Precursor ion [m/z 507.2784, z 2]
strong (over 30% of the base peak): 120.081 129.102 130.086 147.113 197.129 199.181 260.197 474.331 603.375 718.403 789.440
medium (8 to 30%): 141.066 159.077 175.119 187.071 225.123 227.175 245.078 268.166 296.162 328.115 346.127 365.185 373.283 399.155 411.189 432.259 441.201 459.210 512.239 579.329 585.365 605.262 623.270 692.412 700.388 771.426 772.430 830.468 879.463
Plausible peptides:
- (-17.03)-QLADETLLK (confidence 0.99)
Modified residues: cyclisation to pyroglutamate on the N-terminus | Molecular formula: C45H76N10O16 | Theoretical neutral mass: 1012.5441 Da | Intensity explained: 79% | Bonds covered: 7 of 8 | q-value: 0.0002 | From protein: Lamin-B1 (LMNB1, P20700) | Position in protein: 183-191 | Protein's organism: Homo sapiens | Precursor neutral mass: 1012.542 Da
Peak identities: y1 (147.11), y2 (260.20), y3 (373.28), y4 (474.33), y5 (603.38), y6 (718.40), y7 (789.44), b2 (225.12), b3 (296.16), b4 (411.19), y1-H2O (129.10), y1-NH3 (130.09), y5-H2O (585.37), y6-H2O (700.39), y7-H2O (771.43), b6-H2O (623.27), a2 (197.13), a3 (268.17), internal-AD-CO (159.08), internal-AD (187.07), internal-LL-CO (199.18), internal-LL (227.18), internal-DE (245.08), internal-DET-H2O (328.12), internal-DET (346.13), internal-DETL (459.21)

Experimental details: The sample material stems from Homo sapiens. Sample details: material: immortalized podocytes, streptavidin pulldown; treatment: BioID bait Rac1; genotype: nucleotide-free mutant. Digested with trypsin. Instrument of acquisition: Orbitrap Fusion.